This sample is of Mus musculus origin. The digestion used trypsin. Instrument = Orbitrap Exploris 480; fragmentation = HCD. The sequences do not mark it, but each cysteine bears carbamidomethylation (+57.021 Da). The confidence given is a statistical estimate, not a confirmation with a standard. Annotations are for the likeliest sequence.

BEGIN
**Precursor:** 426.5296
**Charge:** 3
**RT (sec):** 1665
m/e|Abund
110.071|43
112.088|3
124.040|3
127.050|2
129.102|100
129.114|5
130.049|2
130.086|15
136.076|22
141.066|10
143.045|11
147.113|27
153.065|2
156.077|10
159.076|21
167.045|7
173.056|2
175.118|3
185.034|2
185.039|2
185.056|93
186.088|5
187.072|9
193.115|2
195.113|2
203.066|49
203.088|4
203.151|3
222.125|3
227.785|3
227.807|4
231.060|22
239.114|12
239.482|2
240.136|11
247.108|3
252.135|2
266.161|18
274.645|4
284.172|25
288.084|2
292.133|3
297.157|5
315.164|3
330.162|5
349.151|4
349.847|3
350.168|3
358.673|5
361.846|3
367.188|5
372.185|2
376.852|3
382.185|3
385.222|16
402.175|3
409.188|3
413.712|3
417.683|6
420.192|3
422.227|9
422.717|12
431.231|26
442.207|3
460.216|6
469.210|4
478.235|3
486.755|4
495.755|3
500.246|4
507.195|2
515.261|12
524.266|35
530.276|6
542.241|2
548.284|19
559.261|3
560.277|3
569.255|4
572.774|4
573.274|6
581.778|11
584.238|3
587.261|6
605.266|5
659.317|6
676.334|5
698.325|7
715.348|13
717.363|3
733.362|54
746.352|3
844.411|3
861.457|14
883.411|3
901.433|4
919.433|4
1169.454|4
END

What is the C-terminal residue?
K, that is, lysine.

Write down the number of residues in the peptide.
11 amino acid residues.

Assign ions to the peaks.
147.113 is y1 | 284.172 is y2 | 385.222 is y3 | 193.115 is y3²⁺ | 548.284 is y4 | 274.645 is y4²⁺ | 676.334 is y5 | 733.362 is y6 | 367.188 is y6²⁺ | 861.457 is y7 | 431.231 is y7²⁺ | 495.755 is y8²⁺ | 524.266 is y9²⁺ | 349.847 is y9³⁺ | 581.778 is y10²⁺ | 231.060 is b2 | 288.084 is b3 | 129.102 is y1-H2O | 130.086 is y1-NH3 | 266.161 is y2-H2O | 530.276 is y4-H2O | 659.317 is y5-NH3 | 330.162 is y5-NH3²⁺ | 715.348 is y6-H2O | 358.673 is y6-NH3²⁺ | 422.227 is y7-H2O²⁺ | 422.717 is y7-NH3²⁺ | 486.755 is y8-H2O²⁺ | 515.261 is y9-H2O²⁺ | 572.774 is y10-H2O²⁺ | 584.238 is b6-H2O | 203.066 is a2 | 159.076 is internal-GE-CO | 173.056 is internal-DG | 186.088 is internal-GQ | 187.072 is internal-GE | 239.114 is internal-TH | 297.157 is internal-GEK-H2O | 315.164 is internal-GEK | 349.151 is internal-GQY | 372.185 is internal-GEKG | 402.175 is internal-YTH | 110.071 is H immonium | 136.076 is Y immonium | 573.274 is y10-H2O²⁺ isotope

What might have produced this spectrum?
DDGEKGQYTHK [99%]